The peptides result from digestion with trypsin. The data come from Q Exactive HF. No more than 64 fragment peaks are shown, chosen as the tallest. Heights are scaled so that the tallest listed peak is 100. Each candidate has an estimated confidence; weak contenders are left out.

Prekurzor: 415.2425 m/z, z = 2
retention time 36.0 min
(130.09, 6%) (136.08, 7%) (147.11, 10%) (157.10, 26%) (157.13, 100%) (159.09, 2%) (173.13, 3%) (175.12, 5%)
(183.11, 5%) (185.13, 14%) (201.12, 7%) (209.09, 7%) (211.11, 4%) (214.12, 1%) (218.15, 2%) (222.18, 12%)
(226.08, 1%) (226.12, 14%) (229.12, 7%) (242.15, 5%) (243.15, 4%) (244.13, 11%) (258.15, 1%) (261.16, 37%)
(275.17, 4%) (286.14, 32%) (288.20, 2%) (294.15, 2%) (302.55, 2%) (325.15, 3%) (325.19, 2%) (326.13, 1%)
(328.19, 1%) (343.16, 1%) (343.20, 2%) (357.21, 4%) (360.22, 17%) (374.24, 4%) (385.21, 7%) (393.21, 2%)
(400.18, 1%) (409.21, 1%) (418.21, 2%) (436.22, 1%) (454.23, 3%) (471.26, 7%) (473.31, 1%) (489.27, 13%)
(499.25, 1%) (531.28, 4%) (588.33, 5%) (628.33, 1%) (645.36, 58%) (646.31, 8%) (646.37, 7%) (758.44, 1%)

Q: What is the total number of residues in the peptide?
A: The peptide has 8 residues.

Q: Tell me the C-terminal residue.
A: Lysine, i.e. K.

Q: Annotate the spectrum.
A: 147.11 is y1, 261.16 is y2, 360.22 is y3, 489.27 is y4, 588.33 is y5, 645.36 is y6, 758.44 is y7, 185.13 is b2, 242.15 is b3, 130.09 is y1-NH3, 243.15 is y2-H2O, 244.13 is y2-NH3, 343.20 is y3-NH3, 471.26 is y4-H2O, 628.33 is y6-NH3, 157.13 is a2, 157.10 is int(GV), 201.12 is int(VE-CO), 211.11 is int(VE-H2O), 214.12 is int(VN), 229.12 is int(VE), 286.14 is int(GVE), 325.15 is int(EVN-H2O), 328.19 is int(VEV), 343.16 is int(EVN), 385.21 is int(GVEV)

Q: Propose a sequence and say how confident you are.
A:
* AIGVEVNK: 0.99

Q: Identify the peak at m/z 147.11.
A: m/z 147.11: y1, the last residue (K), charge 1+.